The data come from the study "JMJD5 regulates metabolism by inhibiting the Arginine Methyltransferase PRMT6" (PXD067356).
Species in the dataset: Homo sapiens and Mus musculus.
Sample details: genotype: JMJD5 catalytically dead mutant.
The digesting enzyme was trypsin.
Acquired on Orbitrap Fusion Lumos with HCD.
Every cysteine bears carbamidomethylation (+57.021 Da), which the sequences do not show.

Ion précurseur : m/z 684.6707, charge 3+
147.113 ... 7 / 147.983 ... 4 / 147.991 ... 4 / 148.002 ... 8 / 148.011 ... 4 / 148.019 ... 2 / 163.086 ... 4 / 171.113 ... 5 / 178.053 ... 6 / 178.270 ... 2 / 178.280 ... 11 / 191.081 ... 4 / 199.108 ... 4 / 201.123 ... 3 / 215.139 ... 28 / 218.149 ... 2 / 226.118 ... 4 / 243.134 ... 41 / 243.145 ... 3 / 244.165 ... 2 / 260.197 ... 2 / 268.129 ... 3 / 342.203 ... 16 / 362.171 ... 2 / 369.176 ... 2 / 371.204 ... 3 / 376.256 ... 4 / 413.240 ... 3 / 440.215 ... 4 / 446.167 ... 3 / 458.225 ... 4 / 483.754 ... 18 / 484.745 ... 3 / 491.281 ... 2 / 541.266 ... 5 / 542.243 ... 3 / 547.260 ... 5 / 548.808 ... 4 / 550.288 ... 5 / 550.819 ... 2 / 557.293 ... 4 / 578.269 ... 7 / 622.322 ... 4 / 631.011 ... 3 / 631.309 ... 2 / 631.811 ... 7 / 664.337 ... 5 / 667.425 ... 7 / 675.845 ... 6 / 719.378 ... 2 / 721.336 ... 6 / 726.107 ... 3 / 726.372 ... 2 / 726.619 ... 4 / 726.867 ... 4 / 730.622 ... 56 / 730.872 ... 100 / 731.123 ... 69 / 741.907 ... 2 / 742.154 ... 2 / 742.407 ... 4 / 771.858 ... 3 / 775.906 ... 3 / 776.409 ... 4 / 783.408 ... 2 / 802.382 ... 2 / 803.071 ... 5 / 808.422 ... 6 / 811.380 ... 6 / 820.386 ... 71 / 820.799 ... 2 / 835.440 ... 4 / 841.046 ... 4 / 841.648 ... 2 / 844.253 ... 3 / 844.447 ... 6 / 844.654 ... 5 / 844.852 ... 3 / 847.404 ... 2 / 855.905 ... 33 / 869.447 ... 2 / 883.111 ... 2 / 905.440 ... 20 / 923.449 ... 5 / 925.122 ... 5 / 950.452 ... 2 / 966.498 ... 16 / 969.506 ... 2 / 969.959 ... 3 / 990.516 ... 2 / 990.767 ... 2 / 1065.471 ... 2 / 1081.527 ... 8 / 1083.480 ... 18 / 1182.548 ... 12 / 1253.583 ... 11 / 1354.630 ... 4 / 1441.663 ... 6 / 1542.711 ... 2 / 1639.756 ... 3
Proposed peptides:
1. LEVAPTSTAVCDSVMDTKK: 0.99
Mods: only the fixed ones | Chemical formula: C85H146N22O32S2 | Theoretical neutral mass: 2050.9915 Da | Share of listed intensity explained: 39% | Taxon: Homo sapiens | Stretches of unproven order: S13-V14, T17-K18
Peak annotations:
* 147.113 = y1
* 215.139 = a2
* 243.134 = b2
* 342.203 = b3
* 376.256 = y3
* 413.240 = b4
* 446.167 = int. AVCD
* 458.225 = int. PTSTA
* 491.281 = y4
* 542.243 = y9²⁺
* 557.293 = int. PTSTAV
* 622.322 = y5
* 721.336 = y13²⁺
* 771.858 = y14²⁺
* 808.422 = y7
* 811.380 = y15-H2O²⁺
* 820.386 = y15²⁺
* 855.905 = y16²⁺
* 905.440 = y17²⁺
* 923.449 = y8
* 969.959 = y18²⁺
* 1065.471 = y9-H2O
* 1083.480 = y9
* 1182.548 = y10
* 1253.583 = y11
* 1354.630 = y12
* 1441.663 = y13
* 1542.711 = y14
* 1639.756 = y15